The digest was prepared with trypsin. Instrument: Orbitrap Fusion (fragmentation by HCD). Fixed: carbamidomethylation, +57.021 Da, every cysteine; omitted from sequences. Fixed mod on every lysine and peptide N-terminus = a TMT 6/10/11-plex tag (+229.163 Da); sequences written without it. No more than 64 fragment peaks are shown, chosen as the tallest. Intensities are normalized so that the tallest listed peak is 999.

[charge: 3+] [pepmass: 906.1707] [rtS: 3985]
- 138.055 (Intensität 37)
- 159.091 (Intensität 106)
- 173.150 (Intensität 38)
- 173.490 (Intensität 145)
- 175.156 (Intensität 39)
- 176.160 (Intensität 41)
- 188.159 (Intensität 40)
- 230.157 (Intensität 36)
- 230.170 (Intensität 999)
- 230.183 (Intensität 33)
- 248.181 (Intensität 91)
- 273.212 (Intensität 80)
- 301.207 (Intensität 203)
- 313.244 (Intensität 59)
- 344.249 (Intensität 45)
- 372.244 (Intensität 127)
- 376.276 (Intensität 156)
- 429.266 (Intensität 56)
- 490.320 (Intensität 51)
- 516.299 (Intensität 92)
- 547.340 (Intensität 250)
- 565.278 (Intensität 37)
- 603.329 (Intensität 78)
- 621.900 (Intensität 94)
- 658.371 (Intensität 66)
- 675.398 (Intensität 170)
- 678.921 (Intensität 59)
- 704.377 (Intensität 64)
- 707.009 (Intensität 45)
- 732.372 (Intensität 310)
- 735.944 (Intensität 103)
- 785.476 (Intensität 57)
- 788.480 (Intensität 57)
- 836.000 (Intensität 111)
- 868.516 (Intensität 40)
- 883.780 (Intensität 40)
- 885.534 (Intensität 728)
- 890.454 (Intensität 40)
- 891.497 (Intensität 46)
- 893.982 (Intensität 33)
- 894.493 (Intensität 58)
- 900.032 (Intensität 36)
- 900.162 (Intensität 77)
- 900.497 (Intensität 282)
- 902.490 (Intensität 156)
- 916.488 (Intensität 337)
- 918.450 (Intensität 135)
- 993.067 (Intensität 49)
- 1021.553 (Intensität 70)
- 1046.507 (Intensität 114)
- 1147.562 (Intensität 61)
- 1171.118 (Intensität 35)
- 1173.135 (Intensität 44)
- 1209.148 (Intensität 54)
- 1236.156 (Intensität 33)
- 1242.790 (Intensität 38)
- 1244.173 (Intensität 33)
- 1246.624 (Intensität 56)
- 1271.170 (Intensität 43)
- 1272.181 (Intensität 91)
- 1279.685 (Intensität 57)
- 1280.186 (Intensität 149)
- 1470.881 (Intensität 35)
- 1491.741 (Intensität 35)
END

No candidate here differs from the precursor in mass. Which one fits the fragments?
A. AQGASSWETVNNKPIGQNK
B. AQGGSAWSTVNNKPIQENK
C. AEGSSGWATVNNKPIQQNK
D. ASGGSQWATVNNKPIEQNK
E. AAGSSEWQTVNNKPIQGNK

Result: E, AAGSSEWQTVNNKPIQGNK.

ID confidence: 99%
Explained peaks: imm W (159.09); intact tag (230.17); a1 (273.21); b1 (301.21); a2 (344.25); b2 (372.24); y1 (376.28); b3 (429.27); y2 (490.32); b4 (516.30); y3 (547.34); b5 (603.33); y7^2 (621.90); y4-17 (658.37); y4 (675.40); y8^2 (678.92); a6 (704.38); b6 (732.37); y9^2 (735.94); y10^2 (785.48); y5 (788.48); y11^2 (836.00); y6-17 (868.52); y6 (885.53); a7 (890.45); y12^2 (900.03); precursor-18^3 (900.16); precursor-17^3 (900.50); b13^2 (916.49); b7 (918.45); y13^2 (993.07); b15^2 (1021.55); b8 (1046.51); b9 (1147.56); b18^2 (1171.12); y17^2 (1173.14); y7 (1242.79); b10 (1246.62); y9 (1470.88)